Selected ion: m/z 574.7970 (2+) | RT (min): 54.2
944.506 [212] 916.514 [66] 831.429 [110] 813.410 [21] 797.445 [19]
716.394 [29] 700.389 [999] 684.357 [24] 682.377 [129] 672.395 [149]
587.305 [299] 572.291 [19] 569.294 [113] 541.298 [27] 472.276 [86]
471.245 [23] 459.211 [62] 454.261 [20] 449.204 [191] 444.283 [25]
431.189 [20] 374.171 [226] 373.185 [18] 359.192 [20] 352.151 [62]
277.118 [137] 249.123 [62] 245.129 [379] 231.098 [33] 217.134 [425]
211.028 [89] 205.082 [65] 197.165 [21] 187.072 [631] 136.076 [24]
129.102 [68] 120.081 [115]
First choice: KTEIDIPFEG
Conf.: confident, 99%
Mass error: +2.9 ppm; Protein: Cysteine synthase (BruAb1_1058, Q57D78); Observed mass: 1147.579 Da; Order not fixed by the main ion series: K1-E3, E9-G10
Assignments: b6 700.389; y2-18 187.072; int(PF-28) 217.134; int(PF) 245.129; b5 587.305; int(PFE) 374.171; b8 944.506; y4 449.204; a6 672.395; int(FE) 277.118; b6-18 682.377; immonium F 120.081; b5-18 569.294; b4 472.276; a8 916.514; y2 205.082; int(TEID) 459.211; y3 352.151; int(FE-28) 249.123; int(TE) 231.098; a4 444.283; int(EIDI) 471.245; b4-18 454.261; b3 359.192; y4-18 431.189; b7 797.445

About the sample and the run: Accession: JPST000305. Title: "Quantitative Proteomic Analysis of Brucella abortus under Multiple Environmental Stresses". In terms of species, the sample is from Brucella abortus. Recorded for this sample: strain: 104-M; material: cells. Cleavage enzyme: trypsin. Analysis was carried out on Q Exactive.